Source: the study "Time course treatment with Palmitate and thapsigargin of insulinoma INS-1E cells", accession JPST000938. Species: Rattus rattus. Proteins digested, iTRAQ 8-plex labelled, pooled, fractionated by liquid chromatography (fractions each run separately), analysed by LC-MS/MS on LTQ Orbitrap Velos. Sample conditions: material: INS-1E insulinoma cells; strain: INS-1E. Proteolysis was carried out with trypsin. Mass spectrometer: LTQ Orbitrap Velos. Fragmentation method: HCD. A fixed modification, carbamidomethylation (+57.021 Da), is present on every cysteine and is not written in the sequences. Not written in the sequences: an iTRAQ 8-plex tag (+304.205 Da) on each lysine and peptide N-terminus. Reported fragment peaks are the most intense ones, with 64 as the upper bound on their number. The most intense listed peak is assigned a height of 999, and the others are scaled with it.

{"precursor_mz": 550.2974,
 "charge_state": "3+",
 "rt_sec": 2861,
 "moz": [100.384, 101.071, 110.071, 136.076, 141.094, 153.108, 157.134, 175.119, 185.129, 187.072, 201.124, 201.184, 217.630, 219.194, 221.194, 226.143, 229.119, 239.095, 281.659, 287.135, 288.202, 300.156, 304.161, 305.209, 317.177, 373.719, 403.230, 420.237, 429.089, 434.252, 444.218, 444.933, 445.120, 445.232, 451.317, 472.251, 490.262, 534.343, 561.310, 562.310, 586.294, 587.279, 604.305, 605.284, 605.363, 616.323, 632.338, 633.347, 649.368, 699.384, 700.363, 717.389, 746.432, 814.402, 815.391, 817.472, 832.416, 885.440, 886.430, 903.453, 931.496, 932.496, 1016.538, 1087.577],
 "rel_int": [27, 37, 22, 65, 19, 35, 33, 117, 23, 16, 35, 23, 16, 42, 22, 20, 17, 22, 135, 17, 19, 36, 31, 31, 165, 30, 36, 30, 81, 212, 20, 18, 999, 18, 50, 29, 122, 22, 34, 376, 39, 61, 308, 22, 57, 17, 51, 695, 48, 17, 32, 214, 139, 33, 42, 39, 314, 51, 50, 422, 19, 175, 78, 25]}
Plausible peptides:
1) EQALADLNSVER (0.99)
PTMs: only the fixed ones | Molecular formula: C62[13C]7H117N20[15N]O25 | Monoisotopic mass: 1647.8735 Da | Share of listed intensity explained: 65% | Bonds covered: 11 of 11
Explained peaks: 175.119 y1+, 304.161 y2+, 403.230 y3+, 490.262 y4+, 604.305 y5+, 717.389 y6+, 832.416 y7+, 903.453 y8+, 1016.538 y9+, 1087.577 y10+, 434.252 b1+, 562.310 b2+, 633.347 b3+, 746.432 b4+, 817.472 b5+, 932.496 b6+, 287.135 y2-NH3+, 472.251 y4-H2O+, 586.294 y5-H2O+, 587.279 y5-NH3+, 699.384 y6-H2O+, 700.363 y6-NH3+, 814.402 y7-H2O+, 815.391 y7-NH3+, 885.440 y8-H2O+, 886.430 y8-NH3+, 616.323 b3-NH3+, 157.134 int. AL-CO, 185.129 int. AL, 187.072 int. AD, 201.124 int. DL-CO, 229.119 int. DL, 300.156 int. LAD, 101.071 Q immonium, 305.209 cleaved tag